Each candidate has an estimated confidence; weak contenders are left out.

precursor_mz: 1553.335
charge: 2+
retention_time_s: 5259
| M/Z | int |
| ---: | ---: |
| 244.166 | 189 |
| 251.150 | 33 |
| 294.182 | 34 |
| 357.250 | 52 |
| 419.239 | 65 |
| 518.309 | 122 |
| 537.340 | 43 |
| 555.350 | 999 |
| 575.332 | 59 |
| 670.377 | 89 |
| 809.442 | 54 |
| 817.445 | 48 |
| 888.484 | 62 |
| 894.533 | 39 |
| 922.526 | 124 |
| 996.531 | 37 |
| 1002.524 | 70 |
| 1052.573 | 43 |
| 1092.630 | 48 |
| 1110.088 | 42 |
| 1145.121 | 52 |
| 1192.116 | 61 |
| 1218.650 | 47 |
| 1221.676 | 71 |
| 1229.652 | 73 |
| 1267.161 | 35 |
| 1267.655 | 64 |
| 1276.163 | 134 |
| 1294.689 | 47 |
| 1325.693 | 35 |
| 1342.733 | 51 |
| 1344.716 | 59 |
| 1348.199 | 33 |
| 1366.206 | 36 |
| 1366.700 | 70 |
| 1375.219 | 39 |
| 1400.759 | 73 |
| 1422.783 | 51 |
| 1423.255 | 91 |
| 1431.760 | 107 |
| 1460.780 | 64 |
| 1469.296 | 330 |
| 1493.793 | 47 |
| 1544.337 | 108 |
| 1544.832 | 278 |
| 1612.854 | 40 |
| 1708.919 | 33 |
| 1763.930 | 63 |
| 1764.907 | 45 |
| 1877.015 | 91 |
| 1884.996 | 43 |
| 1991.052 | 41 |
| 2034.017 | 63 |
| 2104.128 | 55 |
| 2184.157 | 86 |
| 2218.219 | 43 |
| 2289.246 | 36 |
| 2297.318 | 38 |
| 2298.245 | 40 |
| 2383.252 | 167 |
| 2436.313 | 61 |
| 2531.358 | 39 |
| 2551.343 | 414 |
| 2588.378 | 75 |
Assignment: APHLVGPHLGLETGNGGGVINLNAFDPTLPK (prob. 99%)
Elemental formula: C140H221N39O41; Calculated mass: 3104.6407 Da; Backbone bonds with an ion: 20 of 30; Precursor neutral mass: 3104.655 Da; Order not fixed by the main ion series: A1-P2, P7-H8, G10-L11, T13-N15, G16-V19, P27-T28, P30-K31
Peak labels: 244.17 y2, 251.15 internal HL, 357.25 y3, 419.24 b4, 518.31 b5, 537.34 y5-H2O, 555.35 y5, 575.33 b6, 670.38 y6, 809.44 b8, 817.45 y7, 888.48 y8, 894.53 a9, 922.53 b9, 1002.52 y9, 1052.57 b22²⁺, 1092.63 b11, 1145.12 b24²⁺, 1218.65 b25²⁺, 1221.68 b12, 1229.65 y11, 1267.16 b26-H2O²⁺, 1267.66 b26-NH3²⁺, 1276.16 b26²⁺, 1294.69 y26²⁺, 1325.69 y12-NH3, 1342.73 y12, 1366.21 b28-H2O²⁺, 1366.70 b28-NH3²⁺, 1375.22 b28²⁺, 1400.76 y28²⁺, 1423.26 b29-NH3²⁺, 1431.76 b29²⁺, 1460.78 y29-NH3²⁺, 1469.30 y29²⁺, 1493.79 b15, 1544.34 prec-H2O²⁺, 1544.83 prec-NH3²⁺, 1612.85 y16, 1708.92 y17-H2O, 1763.93 b19, 1877.02 b20, 1885.00 y19, 1991.05 b21, 2104.13 b22, 2184.16 y22, 2289.25 b24, 2436.31 b25, 2531.36 y25, 2551.34 b26, 2588.38 y26

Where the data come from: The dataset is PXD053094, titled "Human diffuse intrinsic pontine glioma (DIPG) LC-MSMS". The analysed material came from Homo sapiens. The sample: material: anti-Flag immunoprecipitate from whole-cell lysate; extract: Flag affinity pull-down, SDS-PAGE gel bands. The digestion used trypsin. Spectra were recorded on Q Exactive HF using HCD fragmentation.